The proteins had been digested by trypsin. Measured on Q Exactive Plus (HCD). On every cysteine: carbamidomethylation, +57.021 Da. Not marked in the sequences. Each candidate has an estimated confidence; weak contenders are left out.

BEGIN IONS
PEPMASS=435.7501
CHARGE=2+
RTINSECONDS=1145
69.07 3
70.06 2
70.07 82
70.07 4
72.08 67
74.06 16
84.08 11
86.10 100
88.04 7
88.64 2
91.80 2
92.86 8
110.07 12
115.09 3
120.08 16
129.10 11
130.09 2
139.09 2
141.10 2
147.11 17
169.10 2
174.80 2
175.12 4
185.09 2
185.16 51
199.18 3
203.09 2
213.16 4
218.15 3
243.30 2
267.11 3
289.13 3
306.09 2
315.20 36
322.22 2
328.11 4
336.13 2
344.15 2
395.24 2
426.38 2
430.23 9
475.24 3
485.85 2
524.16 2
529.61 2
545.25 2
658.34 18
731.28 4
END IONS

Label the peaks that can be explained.
| m/z | ion |
|---|---|
| 147.11 | y_1 +K |
| 218.15 | y_2 +A |
| 315.20 | y_3 +P |
| 430.23 | y_4 +D |
| 545.25 | y_5 +D |
| 658.34 | y_6 +L |
| 213.16 | b_2 +VI |
| 129.10 | y_1-H2O |
| 130.09 | y_1-NH3 |
| 185.16 | a_2 |
| 141.10 | internal PA-CO |
| 169.10 | internal PA |
| 328.11 | internal DDP |
| 344.15 | internal LDD |
| 70.07 | immonium P |
| 72.08 | immonium V |
| 84.08 | immonium K-NH3 |
| 86.10 | immonium L/I |
| 88.04 | immonium D |

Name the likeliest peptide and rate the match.
VILDDPAK 0.99